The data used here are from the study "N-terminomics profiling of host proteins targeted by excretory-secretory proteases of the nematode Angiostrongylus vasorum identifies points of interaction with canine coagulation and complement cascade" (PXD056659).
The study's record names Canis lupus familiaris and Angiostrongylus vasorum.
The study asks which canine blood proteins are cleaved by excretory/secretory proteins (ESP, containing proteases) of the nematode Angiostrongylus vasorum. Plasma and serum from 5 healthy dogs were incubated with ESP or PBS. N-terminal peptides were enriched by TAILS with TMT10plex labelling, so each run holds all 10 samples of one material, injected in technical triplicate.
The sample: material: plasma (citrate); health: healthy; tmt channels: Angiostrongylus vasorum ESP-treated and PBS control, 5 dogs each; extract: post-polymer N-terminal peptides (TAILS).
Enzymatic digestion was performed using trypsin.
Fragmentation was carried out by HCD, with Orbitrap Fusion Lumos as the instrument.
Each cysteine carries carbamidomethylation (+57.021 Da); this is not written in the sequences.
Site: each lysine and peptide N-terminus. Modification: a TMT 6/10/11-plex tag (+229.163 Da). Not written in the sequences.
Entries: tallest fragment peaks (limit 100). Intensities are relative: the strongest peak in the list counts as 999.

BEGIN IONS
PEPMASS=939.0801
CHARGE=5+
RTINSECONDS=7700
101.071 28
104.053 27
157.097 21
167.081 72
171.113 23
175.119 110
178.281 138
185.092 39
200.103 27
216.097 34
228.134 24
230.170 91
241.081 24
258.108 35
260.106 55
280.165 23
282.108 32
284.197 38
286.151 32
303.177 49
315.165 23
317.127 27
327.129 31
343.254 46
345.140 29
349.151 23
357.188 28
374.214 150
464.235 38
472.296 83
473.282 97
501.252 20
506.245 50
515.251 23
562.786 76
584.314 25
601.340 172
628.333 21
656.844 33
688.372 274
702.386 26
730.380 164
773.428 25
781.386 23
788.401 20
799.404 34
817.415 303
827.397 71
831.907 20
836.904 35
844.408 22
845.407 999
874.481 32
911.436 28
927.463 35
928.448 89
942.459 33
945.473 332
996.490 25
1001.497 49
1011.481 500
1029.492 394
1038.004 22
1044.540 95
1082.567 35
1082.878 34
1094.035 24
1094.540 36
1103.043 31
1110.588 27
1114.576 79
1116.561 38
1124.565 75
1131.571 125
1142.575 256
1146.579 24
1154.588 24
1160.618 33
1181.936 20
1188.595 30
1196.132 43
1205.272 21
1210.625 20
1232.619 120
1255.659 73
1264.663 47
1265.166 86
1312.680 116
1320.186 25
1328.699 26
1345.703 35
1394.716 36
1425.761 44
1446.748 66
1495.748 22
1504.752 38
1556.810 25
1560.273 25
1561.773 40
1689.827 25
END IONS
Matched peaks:
imm. Q	101.071
imm. M	104.053
internal PS-CO	157.097
internal PS-H2O	167.081
internal LG	171.113
y1	175.119
internal PS	185.092
internal AQ	200.103
internal SQ	216.097
internal VQ	228.134
intact tag	230.170
internal QE	258.108
internal MQ	260.106
internal LLG	284.197
y2-NH3	286.151
y2	303.177
internal SVQ	315.165
internal MQG	317.127
internal QDT-H2O	327.129
b1	343.254
internal QDT	345.140
internal QGY	349.151
y3-NH3	357.188
y3	374.214
y8-H2O(2+)	464.235
b2	472.296
y4	473.282
y5-NH3	584.314
b3	601.340
y6	688.372
a4	702.386
b4	730.380
y14(2+)	781.386
y7-H2O	799.404
y7	817.415
b5-H2O	827.397
y15-NH3(2+)	836.904
b5	845.407
y8-H2O	927.463
y8-NH3	928.448
b6	942.459
y8	945.473
a7	1001.497
b7-H2O	1011.481
b7	1029.492
y9	1044.540
a8	1114.576
b8-H2O	1124.565
y10	1131.571
b8	1142.575
y19(2+)	1160.618
y20(2+)	1196.132
y11	1232.619
b9	1255.659
y21(2+)	1264.663
y21(2+) 13C	1265.166
b10	1312.680
y22-NH3(2+)	1320.186
y22(2+)	1328.699
y12	1345.703
b11	1425.761
y13	1446.748
y25-NH3(2+)	1495.748
b12	1556.810
y14	1561.773
y15	1689.827
Call: LEEEDPSLLGLMQGYMQHATKTAQDTLTSVQESQVAQR
Assignment confidence: very high
Formula: C194[13C]8H330N52[15N]2O69S2
Theoretical neutral mass: 4690.3624 Da
Bonds covered: 30 of 37
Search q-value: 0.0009
Protein match: Apolipoprotein C-III (APOC3, P12279)
Precursor neutral mass: 4690.364 Da
Order taken from the database: Q13-M16, T20-A23, S33-Q34